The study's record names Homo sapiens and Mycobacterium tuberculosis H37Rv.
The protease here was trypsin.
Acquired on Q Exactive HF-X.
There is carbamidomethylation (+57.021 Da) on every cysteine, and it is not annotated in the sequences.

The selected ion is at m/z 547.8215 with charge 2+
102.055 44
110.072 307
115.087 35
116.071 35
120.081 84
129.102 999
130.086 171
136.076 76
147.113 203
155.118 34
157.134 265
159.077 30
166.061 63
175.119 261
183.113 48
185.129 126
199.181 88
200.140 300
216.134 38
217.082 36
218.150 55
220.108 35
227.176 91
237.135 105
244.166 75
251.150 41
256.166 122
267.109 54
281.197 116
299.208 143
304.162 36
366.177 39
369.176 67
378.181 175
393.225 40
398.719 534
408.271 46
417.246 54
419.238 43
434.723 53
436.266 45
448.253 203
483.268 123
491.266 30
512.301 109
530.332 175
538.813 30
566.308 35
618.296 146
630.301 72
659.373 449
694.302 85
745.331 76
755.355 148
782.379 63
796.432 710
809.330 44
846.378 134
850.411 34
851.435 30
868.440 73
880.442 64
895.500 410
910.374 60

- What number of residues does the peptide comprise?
  9 residues long.

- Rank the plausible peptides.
  AKVHELIER
Probability correct: 99%

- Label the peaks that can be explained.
  - 102.055: imm E
- 110.072: imm H
- 175.119: y1
- 183.113: b2-NH3
- 199.181: internal LI-CO
- 200.140: b2
- 227.176: internal LI
- 237.135: internal VH
- 267.109: internal HE
- 281.197: b3-H2O
- 299.208: b3
- 304.162: y2
- 366.177: internal VHE
- 398.719: y6(2+)
- 408.271: a4
- 417.246: y3
- 419.238: b4-NH3
- 436.266: b4
- 448.253: y7(2+)
- 512.301: y8(2+)
- 530.332: y4
- 538.813: precursor-H2O(2+)
- 659.373: y5
- 796.432: y6
- 895.500: y7

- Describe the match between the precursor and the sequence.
  Since the calculated m/z is 547.8195, the error works out to +3.7 ppm.

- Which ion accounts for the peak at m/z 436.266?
  At m/z 436.266: b4, corresponding to the first 4 residues (AKVH), charge 1+.

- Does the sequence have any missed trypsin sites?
  No cut occurred after K2, so the count is 1.